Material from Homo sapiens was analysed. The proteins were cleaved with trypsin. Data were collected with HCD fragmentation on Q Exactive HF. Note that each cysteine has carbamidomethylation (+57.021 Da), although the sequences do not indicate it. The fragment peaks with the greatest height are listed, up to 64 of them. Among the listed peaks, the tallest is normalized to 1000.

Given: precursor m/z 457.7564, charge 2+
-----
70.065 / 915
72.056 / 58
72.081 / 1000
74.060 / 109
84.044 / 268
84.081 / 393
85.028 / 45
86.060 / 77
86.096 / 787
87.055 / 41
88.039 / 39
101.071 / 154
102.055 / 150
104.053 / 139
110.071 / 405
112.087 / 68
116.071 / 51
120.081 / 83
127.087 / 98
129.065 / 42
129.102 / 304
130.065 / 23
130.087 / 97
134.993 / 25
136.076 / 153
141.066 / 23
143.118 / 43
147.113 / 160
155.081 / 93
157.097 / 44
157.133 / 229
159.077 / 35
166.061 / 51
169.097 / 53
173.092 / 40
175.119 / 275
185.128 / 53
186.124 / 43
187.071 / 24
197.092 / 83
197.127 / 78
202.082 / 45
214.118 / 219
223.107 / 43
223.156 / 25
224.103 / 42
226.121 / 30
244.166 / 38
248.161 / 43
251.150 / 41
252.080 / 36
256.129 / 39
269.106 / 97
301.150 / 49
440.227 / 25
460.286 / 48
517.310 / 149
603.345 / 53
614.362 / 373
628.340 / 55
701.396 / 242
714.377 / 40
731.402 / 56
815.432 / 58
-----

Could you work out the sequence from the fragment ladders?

The precursor is at m/z 457.7564, its charge is 2+, and its neutral mass is 913.498 Da.

y series, read from the C-terminus, starting from water plus a proton (19.018):
y1 175.119: +156.101 = R
y? 460.286: +285.167 = a gap that fits V + W (order open)
y? 517.310: +57.024 = G
y? 614.362: +97.052 = P
y? 701.396: +87.034 = S
y? 815.432: +114.036 = N
What remains between the final y ion and the whole peptide (MH+)? 99.07 = V

From a start of one proton (1.007), the b ions read from the N-terminal end:
b2 214.118: +213.111 = a gap that fits G + R, or N + V (order open)
b3 301.150: +87.032 = S

Reading, N- to C-terminus: VNSPG[285.167]R (unresolved stretches are given as masses).

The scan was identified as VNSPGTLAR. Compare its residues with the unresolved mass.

The gap of 285.167 is TLA, calculated 285.169.
Its calculated mass is 913.498 Da, and the precursor gives 913.498.

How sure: 99%
Assigned peaks: {"Imm-P": 70.065, "Imm-V": 72.081, "Imm-T": 74.060, "Imm-L/I": 86.096, "Imm-N": 87.055, "Imm-R-17": 112.087, "internal PG-28": 127.087, "internal GT-18": 141.066, "internal PG": 155.081, "internal LA-28": 157.133, "internal GT": 159.077, "y1": 175.119, "internal LA": 185.128, "a2": 186.124, "b2-17": 197.092, "internal NS": 202.082, "b2": 214.118, "internal PGT": 256.129, "b3": 301.150, "y4": 460.286, "y5": 517.310, "y6": 614.362, "y7": 701.396, "y8": 815.432}